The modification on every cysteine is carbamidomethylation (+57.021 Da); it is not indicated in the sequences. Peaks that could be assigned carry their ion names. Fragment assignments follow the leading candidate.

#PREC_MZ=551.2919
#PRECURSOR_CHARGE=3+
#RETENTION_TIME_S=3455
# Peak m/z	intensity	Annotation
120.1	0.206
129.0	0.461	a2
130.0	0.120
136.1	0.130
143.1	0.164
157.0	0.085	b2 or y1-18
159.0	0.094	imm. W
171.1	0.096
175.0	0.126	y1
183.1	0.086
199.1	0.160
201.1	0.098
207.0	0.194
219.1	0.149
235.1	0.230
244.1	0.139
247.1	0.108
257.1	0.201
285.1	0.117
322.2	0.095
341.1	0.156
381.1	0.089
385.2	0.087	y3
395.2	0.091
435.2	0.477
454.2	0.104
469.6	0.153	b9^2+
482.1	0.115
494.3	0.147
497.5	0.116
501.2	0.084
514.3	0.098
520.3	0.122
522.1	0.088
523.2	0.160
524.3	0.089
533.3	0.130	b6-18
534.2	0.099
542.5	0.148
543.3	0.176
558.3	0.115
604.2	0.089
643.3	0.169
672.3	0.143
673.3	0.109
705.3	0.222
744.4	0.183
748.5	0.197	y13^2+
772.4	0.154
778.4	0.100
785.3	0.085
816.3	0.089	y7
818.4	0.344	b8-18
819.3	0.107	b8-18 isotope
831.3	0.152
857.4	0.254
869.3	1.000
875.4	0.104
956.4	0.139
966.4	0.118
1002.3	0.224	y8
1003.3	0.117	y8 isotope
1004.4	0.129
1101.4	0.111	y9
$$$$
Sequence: GVLSGHVWTDNTPLR 98%
Modified residues: none
Molecular formula: C73H114N22O22
Monoisotopic mass: 1650.8478 Da
Bonds covered: 7 of 14
Organism: Exaiptasia diaphana
Order not shown by the fragments: G1-V2, L3-H6, D10-T12, P13-L14

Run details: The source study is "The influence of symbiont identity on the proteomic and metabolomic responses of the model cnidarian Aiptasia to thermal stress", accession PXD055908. Source organism: Exaiptasia diaphana. Recorded for this sample: material: host tissue fraction (symbionts removed). Proteolytic enzyme: trypsin. Instrument = Orbitrap Fusion Lumos; fragmentation = HCD. MS2 resolution: low (0.5 m/z tolerance).